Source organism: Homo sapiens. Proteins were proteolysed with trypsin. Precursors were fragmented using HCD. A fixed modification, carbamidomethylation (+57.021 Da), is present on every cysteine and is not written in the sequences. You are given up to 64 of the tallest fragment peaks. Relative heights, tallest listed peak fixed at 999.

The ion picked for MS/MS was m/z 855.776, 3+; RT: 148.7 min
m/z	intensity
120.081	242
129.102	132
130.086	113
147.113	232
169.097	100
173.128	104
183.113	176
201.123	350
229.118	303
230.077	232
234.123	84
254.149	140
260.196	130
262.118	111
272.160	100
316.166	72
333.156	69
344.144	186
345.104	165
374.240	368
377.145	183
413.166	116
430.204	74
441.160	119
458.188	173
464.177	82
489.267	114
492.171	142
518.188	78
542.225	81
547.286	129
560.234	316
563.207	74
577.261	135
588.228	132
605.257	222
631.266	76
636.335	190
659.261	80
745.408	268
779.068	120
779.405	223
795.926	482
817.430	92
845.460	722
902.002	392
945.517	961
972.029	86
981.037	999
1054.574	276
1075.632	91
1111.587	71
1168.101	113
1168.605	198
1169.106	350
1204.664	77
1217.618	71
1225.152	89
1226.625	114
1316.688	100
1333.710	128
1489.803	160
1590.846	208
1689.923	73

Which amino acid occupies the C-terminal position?
The residue is lysine (K).

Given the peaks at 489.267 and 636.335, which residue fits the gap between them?
Gap of 147.068 observed, consistent with residue mass 147.068 for phenylalanine (F).

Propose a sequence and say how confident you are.
LDDNFASIVTGVEEGRLIFDNLK (99%)

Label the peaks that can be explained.
immonium F at 120.081, y1-H2O at 129.102, y1-NH3 at 130.086, y1 at 147.113, a2 at 201.123, b2 at 229.118, DN internal at 230.077, NF-CO internal at 234.123, ASI-H2O internal at 254.149, y2 at 260.196, NF internal at 262.118, ASI internal at 272.160, NFA internal at 333.156, b3 at 344.144, DDN internal at 345.104, y3 at 374.240, DNF internal at 377.145, b4-NH3 at 441.160, b4 at 458.188, y4 at 489.267, DDNF internal at 492.171, a5 at 577.261, b5-NH3 at 588.228, b5 at 605.257, y5 at 636.335, b6-NH3 at 659.261, y13 2+ at 745.408, y14 2+ at 795.926, y15 2+ at 845.460, y16 2+ at 902.002, y17 2+ at 945.517, y18-H2O 2+ at 972.029, y18 2+ at 981.037, y19 2+ at 1054.574, y9 at 1075.632, y20 2+ at 1111.587, y21 2+ at 1169.106, y10 at 1204.664, y22-H2O 2+ at 1217.618, y22 2+ at 1226.625, y11-NH3 at 1316.688, y11 at 1333.710, y13 at 1489.803, y14 at 1590.846, y15 at 1689.923

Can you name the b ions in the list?
b2, b3, b4 and b5.

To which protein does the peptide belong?
Sodium/potassium-transporting ATPase subunit alpha-1 (ATP1A1, P05023), residues 751 to 773 (other genes whose proteins hold it: 4).

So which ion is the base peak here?
m/z 981.037 corresponds to y18 2+, i.e. the last 18 residues (ASIVTGVEEGRLIFDNLK), charge 2+.

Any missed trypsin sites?
1, on the C-terminal side of R16.